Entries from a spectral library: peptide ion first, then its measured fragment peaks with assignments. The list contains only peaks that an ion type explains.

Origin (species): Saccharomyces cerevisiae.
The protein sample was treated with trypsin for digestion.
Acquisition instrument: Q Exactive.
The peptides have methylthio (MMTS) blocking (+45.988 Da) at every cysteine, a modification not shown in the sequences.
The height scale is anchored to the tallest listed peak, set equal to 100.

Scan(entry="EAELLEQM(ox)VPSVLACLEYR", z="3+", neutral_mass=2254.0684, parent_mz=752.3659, peaks=[(175.1191,9.3,"y1"),(185.0917,11.4,"internal PS"),(199.1809,7.0,"internal LL-CO"),(215.1383,10.6,"internal EL-CO"),(227.1755,8.7,"internal LL"),(243.1330,11.3,"internal EL"),(312.1174,11.3,"b3-H2O"),(338.1819,26.5,"y2"),(425.1995,9.3,"b4-H2O"),(467.2219,7.5,"y3"),(556.3020,8.7,"b5"),(729.3091,31.8,"y5"),(800.3333,57.6,"y6"),(913.4224,37.4,"y7"),(1012.4914,9.0,"y8"),(1059.5127,10.2,"b9"),(1099.5245,11.5,"y9"),(1196.5660,100.0,"y10")])
Match confidence: secure

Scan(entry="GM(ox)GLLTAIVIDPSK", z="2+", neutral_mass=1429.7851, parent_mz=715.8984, peaks=[(129.1018,19.8,"y1-H2O"),(130.0862,10.7,"y1-NH3"),(141.0657,12.7,"b2-CH4SO"),(147.1118,17.7,"y1"),(205.0637,44.9,"b2"),(262.0849,71.2,"b3"),(286.1768,10.0,"internal LTA"),(311.1706,11.6,"b4-CH4SO"),(313.1866,11.9,"y3-H2O"),(331.1965,100.0,"y3"),(347.1734,47.1,"a4"),(375.1676,22.8,"b4"),(385.2440,10.6,"internal GLLT"),(424.2537,20.1,"b5-CH4SO"),(446.2217,38.1,"y4"),(460.2595,19.3,"a5"),(488.2507,14.0,"b5"),(559.3061,28.0,"y5"),(658.3742,33.6,"y6"),(771.4598,42.9,"y7"),(842.4921,37.8,"y8"),(943.5412,67.2,"y9"),(1056.6298,56.3,"y10"),(1226.7358,29.9,"y12")])
Match confidence: secure